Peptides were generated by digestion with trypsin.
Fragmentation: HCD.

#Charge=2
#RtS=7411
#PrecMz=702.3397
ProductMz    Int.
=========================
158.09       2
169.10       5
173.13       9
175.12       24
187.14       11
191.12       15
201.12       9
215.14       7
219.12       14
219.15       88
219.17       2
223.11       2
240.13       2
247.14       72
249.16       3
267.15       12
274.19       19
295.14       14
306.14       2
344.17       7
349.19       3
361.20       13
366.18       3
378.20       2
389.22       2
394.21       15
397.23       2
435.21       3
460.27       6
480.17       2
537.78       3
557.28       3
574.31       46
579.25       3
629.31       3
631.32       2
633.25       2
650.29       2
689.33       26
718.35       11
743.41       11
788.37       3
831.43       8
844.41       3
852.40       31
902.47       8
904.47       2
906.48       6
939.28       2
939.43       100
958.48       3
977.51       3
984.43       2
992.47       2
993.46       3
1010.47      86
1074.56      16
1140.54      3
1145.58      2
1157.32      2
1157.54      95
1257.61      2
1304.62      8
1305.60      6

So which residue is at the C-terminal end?
That is arginine (R).

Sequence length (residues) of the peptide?
11 residues in total.

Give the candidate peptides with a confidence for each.
VFFASYDNVWR
Reliability: almost certain, 99%

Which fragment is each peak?
175.12 (y(1)), 361.20 (y(2)), 460.27 (y(3)), 574.31 (y(4)), 689.33 (y(5)), 852.40 (y(6)), 939.43 (y(7)), 1010.47 (y(8)), 1157.54 (y(9)), 1304.62 (y(10)), 247.14 (b(2)), 394.21 (b(3)), 158.09 (y(1)-NH3), 344.17 (y(2)-NH3), 557.28 (y(4)-NH3), 219.15 (a(2)), 267.15 (internal FF-CO), 295.14 (internal FF), 306.14 (internal FAS), 366.18 (internal FFA), 480.17 (internal SYDN)

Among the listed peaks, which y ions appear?
y1, y2, y3, y4, y5, y6, y7, y8, y9 and y10.

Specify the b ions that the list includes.
b2 and b3.